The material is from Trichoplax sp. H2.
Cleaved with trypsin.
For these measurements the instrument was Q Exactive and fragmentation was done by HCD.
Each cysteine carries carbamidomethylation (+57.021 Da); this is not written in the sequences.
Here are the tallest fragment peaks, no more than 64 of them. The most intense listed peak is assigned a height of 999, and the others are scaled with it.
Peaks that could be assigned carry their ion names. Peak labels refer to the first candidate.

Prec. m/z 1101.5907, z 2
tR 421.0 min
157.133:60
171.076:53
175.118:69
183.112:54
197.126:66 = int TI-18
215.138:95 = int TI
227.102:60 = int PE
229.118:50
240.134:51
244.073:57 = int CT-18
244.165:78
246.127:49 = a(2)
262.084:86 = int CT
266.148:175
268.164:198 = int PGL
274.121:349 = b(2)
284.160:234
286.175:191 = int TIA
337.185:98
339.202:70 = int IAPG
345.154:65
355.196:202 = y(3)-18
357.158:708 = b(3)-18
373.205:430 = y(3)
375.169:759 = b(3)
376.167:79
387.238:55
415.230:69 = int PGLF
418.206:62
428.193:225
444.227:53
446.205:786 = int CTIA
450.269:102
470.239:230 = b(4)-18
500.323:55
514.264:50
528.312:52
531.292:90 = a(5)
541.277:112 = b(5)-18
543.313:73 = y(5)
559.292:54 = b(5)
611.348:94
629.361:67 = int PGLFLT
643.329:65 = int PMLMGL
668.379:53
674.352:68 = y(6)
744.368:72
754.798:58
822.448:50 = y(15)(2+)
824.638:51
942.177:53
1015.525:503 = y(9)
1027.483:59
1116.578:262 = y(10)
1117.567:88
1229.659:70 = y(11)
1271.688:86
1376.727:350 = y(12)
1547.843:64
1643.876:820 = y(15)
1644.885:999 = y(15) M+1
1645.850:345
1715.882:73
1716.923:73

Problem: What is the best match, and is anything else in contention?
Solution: ICTIAPGLFLTPMLMGLPEK
Estimated confidence: almost certain, 98%
Alternatives: none

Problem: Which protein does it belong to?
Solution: 3-hydroxyacyl-CoA dehydrogenase type-2 (TRIADDRAFT_22420, B3RSU4, Trichoplax adhaerens), residues 193 to 212.

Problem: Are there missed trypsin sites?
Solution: Count: 0.